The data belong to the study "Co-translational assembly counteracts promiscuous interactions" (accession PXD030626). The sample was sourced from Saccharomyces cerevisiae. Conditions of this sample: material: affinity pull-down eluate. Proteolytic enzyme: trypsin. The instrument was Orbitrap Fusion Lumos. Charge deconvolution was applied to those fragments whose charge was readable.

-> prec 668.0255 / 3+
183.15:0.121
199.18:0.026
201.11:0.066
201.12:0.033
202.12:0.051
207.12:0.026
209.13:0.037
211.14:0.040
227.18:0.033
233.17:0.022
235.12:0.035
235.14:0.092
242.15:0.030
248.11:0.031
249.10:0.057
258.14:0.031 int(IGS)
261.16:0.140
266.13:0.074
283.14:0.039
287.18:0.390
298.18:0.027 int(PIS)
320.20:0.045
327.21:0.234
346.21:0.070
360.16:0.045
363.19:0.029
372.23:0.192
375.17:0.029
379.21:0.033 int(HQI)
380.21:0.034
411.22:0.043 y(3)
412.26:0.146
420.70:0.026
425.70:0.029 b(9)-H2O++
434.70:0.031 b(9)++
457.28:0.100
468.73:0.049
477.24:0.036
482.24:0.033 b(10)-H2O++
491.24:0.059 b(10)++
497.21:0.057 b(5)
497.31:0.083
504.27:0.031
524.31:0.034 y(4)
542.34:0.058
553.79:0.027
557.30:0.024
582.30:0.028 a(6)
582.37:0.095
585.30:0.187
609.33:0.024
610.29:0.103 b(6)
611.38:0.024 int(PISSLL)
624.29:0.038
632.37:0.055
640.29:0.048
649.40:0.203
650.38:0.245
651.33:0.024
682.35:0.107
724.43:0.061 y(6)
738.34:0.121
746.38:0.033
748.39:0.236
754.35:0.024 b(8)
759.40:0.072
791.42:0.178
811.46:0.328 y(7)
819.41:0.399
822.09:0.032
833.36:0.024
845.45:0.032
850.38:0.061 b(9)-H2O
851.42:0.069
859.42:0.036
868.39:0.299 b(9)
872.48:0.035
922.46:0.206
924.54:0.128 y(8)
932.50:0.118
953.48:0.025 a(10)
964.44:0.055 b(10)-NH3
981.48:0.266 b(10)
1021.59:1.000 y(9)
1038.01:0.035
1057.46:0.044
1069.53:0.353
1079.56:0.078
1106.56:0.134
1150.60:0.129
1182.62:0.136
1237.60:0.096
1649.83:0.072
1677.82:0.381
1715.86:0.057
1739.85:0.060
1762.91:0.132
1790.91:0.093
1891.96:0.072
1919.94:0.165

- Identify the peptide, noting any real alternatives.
  GSSHQIGSNLPISSLLTYK
Est. probability: 99%

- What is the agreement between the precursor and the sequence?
  The calculated m/z equals 668.0250; accordingly, the error equals +0.8 ppm.

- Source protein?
  Putative endoplasmic reticulum mannosidase MNL2 (MNL2, Q12205), residues 109 to 127.